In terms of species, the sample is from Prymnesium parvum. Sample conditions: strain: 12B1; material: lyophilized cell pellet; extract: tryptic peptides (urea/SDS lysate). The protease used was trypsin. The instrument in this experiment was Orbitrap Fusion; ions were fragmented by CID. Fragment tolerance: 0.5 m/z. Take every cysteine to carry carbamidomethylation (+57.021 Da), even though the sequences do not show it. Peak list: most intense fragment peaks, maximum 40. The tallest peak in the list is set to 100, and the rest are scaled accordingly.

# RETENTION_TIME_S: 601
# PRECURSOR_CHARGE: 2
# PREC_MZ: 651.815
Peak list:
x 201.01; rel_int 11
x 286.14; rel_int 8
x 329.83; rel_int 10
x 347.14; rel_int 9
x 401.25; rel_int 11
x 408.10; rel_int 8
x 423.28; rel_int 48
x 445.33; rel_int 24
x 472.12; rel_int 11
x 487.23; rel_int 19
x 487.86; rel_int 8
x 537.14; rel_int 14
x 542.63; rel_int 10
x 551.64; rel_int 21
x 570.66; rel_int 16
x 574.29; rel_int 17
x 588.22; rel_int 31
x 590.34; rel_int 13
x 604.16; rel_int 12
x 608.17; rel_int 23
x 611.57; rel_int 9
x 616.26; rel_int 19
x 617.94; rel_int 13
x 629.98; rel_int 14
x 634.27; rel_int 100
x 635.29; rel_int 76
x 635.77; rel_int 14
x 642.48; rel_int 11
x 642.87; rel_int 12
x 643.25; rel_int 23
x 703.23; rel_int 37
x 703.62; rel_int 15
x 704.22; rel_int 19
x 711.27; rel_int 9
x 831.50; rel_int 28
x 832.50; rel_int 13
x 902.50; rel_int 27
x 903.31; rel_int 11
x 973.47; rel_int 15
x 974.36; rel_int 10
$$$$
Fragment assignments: y4 at 445.33 | y5 +E at 574.29 | y6 +E at 703.23 | y7 +K at 831.50 | y8 +A at 902.50 | y9 +A at 973.47 | y9²⁺ at 487.23 | y11²⁺ +EE at 616.26 | b2 +AE at 201.01 | b4 +EA at 401.25 | b5 +A at 472.12 | y7-NH3²⁺ at 408.10 | b7-H2O at 711.27 | precursor-H2O²⁺ at 642.87 | y7+i at 832.50 | y8+i at 903.31 | y9+i at 974.36
Ranked matches:
1. AEEAAKEEAQAR, 0.99
PTMs: none
Calculated monoisotopic mass: 1301.6212 Da
From protein: Methyl-accepting transducer domain-containing protein (AB1Y20_013149, A0AB34IMR1)
Neutral mass: 1301.615 Da